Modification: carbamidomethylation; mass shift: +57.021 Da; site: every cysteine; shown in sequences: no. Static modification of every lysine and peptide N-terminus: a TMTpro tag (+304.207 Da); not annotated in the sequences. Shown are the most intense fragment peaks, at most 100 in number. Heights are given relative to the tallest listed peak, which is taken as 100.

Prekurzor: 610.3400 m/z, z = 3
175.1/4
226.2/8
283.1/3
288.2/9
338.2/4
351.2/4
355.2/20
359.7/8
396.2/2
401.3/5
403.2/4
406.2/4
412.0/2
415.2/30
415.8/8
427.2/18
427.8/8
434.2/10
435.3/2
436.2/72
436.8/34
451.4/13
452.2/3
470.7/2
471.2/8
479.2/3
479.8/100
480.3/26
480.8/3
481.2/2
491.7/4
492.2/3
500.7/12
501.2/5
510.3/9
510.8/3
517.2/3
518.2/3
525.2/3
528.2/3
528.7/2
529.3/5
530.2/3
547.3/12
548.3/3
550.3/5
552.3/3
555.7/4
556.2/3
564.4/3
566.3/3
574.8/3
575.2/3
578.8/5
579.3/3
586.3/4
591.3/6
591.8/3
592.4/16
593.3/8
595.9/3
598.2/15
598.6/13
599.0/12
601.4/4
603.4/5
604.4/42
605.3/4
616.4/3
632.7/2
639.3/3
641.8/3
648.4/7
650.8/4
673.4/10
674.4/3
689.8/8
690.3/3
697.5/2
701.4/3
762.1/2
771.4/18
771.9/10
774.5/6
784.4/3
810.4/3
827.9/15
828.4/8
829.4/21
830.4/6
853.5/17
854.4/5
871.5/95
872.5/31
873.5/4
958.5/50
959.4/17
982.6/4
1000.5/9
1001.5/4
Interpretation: ELGPQEPTGSQLLR (confidence 99%)
Modified residues: only the fixed ones | Calculated mass: 1828.0015 Da | Explained intensity: 62% | From protein: Protein Niban 3 (NIBAN3, Q86XR2) | Organism: Homo sapiens
Ions assigned: 175.1 = y1; 288.2 = y2; 401.3 = y3; 406.2 = a1; 415.2 = b5++; 427.2 = y8-H2O++; 434.2 = b1; 435.3 = b1 M+1; 436.2 = y8++; 479.8 = b6++; 500.7 = y9++; 547.3 = b2; 548.3 = b2 M+1; 586.3 = b3-H2O; 604.4 = b3; 605.3 = b3 M+1; 616.4 = y5; 673.4 = y6; 674.4 = y6 M+1; 701.4 = b4; 771.4 = b12++; 774.5 = y7; 827.9 = b13++; 829.4 = b5; 830.4 = b5 M+1; 853.5 = y8-H2O; 854.4 = y8-H2O M+1; 871.5 = y8; 872.5 = y8 M+1; 958.5 = b6; 959.4 = b6 M+1; 1000.5 = y9; 1001.5 = y9 M+1

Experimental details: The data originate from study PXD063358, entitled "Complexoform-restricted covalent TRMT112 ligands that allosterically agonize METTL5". Source organism: Homo sapiens. Conditions of this sample: strain: Ramos; material: cells; extract: streptavidin enrichment of probe-labelled proteins (protein-directed ABPP); method: TMT multiplex, MS3, Orbitrap; multiplexed conditions: DMSO or competitors FWG-1A, FWG-1B, FWG-2A, FWG-2B (50 µM, 3 h) followed by alkyne probes FWG-3A, FWG-3B, FWG-4A, FWG-4B (10 µM, 1 h); fraction: 05. Digestion enzyme: trypsin. The technique used to fragment the peptides was CID. Expect fragment mass errors of up to 0.5 m/z.